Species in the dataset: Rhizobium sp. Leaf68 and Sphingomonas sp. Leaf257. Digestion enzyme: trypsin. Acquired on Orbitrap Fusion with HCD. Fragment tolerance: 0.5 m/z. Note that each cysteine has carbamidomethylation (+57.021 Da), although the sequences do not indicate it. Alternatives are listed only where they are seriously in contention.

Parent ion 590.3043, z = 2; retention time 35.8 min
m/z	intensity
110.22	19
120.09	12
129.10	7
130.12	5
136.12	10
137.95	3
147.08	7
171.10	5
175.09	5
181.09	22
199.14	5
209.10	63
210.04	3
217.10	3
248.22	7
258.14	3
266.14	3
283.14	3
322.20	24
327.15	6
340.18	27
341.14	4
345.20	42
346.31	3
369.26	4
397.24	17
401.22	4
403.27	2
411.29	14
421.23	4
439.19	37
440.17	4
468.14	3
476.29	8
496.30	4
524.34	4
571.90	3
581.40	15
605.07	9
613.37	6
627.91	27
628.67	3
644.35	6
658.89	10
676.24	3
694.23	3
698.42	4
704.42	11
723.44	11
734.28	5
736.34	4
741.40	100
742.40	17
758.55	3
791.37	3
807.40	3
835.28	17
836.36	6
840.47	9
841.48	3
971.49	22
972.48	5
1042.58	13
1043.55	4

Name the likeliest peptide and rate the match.
1. HAMVPPAMPTK: almost certain, 99%

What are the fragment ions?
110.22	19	?
120.09	12	?
129.10	7	y1-H2O+
130.12	5	?
136.12	10	?
137.95	3	?
147.08	7	y1+
171.10	5	?
175.09	5	?
181.09	22	a2+
199.14	5	?
209.10	63	b2+
210.04	3	?
217.10	3	?
248.22	7	y2+
258.14	3	?
266.14	3	?
283.14	3	?
322.20	24	b3-H2O+
327.15	6	y3-H2O+
340.18	27	b3+
341.14	4	?
345.20	42	y3+
346.31	3	?
369.26	4	?
397.24	17	?
401.22	4	?
403.27	2	?
411.29	14	a4+
421.23	4	b4-H2O+
439.19	37	b4+
440.17	4	b4+ isotope
468.14	3	?
476.29	8	y4+
496.30	4	?
524.34	4	?
571.90	3	?
581.40	15	parent-H2O++
605.07	9	?
613.37	6	?
627.91	27	?
628.67	3	?
644.35	6	y6+
658.89	10	?
676.24	3	?
694.23	3	?
698.42	4	?
704.42	11	b7+
723.44	11	y7-H2O+
734.28	5	?
736.34	4	?
741.40	100	y7+
742.40	17	y7+ isotope
758.55	3	?
791.37	3	?
807.40	3	a8+
835.28	17	b8+
836.36	6	b8+ isotope
840.47	9	y8+
841.48	3	y8+ isotope
971.49	22	y9+
972.48	5	y9+ isotope
1042.58	13	y10+
1043.55	4	y10+ isotope

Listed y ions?
y1, y2, y3, y4, y6, y7, y8, y9 and y10.

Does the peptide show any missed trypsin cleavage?
Count: 0.

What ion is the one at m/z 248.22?
The ion y2+ gives the peak at m/z 248.22; it corresponds to the last 2 residues (TK), charge 1+.